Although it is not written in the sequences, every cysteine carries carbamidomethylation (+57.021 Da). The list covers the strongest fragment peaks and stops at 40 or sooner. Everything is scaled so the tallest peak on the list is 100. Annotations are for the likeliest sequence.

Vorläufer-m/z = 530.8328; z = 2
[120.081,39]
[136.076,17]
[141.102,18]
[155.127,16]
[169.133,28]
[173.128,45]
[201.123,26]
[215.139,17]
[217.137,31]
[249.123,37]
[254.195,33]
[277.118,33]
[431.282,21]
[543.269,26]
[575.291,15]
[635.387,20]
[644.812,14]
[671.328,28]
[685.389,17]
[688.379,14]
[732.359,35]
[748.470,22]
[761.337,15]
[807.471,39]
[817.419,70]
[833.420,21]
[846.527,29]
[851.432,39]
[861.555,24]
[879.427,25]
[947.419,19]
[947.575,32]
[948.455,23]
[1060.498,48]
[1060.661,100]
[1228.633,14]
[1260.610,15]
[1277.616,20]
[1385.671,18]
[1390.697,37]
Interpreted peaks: y(1) +K(+8) = 155.127; y(2) +V = 254.195; y(7) = 846.527; y(8) +T = 947.575; b(2) +LT = 215.139; b(7) = 807.471; precursor = 1060.661
Top hit: LTLDK(+8)LDVK(+8)
Probability correct: 0.45
Precursor neutral mass: 1059.651 Da

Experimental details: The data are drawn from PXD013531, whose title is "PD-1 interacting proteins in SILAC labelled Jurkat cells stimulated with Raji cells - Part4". Organism: Homo sapiens. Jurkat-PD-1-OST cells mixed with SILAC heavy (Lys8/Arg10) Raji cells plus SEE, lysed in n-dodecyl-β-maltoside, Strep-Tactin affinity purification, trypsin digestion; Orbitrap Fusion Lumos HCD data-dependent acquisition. The protease here was trypsin. The instrument was Orbitrap Fusion Lumos. Where isotope peaks gave a fragment's charge, it was converted to its singly charged m/z.